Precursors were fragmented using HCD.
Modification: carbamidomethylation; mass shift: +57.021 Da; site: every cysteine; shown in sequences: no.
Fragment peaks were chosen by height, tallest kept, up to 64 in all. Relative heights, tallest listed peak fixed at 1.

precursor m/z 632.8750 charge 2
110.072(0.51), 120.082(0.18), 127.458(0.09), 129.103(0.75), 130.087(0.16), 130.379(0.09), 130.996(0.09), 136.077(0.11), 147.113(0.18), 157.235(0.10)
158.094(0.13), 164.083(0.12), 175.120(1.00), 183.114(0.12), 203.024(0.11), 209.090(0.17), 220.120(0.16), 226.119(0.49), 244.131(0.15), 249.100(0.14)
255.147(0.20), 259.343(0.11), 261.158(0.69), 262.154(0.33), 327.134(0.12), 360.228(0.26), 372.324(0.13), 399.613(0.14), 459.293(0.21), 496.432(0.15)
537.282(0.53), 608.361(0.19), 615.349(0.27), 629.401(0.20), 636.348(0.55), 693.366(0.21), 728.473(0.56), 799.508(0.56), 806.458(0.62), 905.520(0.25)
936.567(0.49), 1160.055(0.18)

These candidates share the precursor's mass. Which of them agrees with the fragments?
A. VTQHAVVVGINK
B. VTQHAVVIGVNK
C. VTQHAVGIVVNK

Candidate C: VTQHAVGIVVNK. Matched b and y ion counts: 8 for A, 10 for B and 13 for C.

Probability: 99%
Peak identities: 147.113 = y1, 261.158 = y2, 360.228 = y3, 459.293 = y4, 629.401 = y6, 728.473 = y7, 799.508 = y8, 936.567 = y9, 537.282 = b5, 636.348 = b6, 693.366 = b7, 806.458 = b8, 905.520 = b9, 129.103 = y1-H2O, 130.087 = y1-NH3, 244.131 = y2-NH3, 183.114 = b2-H2O, 110.072 = Imm-H